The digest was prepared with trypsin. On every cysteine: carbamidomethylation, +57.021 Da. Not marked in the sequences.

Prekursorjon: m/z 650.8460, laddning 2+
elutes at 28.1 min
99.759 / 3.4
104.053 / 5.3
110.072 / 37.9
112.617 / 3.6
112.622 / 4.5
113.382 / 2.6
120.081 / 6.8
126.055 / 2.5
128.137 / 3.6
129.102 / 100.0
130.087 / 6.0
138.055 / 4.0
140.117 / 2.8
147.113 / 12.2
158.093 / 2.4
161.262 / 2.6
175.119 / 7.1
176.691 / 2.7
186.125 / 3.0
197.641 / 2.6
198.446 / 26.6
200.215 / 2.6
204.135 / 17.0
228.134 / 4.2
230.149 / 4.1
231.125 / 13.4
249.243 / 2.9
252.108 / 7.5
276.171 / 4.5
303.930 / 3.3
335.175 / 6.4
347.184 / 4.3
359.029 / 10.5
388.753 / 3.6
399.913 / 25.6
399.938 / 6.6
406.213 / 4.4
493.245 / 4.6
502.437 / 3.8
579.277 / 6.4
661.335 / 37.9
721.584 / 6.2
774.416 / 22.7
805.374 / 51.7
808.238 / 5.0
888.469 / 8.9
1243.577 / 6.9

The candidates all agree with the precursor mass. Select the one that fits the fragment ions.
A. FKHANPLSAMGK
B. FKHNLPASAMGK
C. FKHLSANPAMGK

Pick B, FKHNLPASAMGK. Matching b and y ions: 7 for A, 9 for B and 6 for C.

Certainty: very strong, 99%
Explained peaks: 129.102 -> y1-H2O | 661.335 -> y7 | 110.072 -> Imm-H | 774.416 -> y8 | 204.135 -> y2 | 147.113 -> y1 | 888.469 -> y9 | 120.081 -> Imm-F | 335.175 -> y3 | 130.087 -> y1-NH3 | 104.053 -> Imm-M | 493.245 -> y5 | 276.171 -> b2 | 406.213 -> y4 | 186.125 -> y2-H2O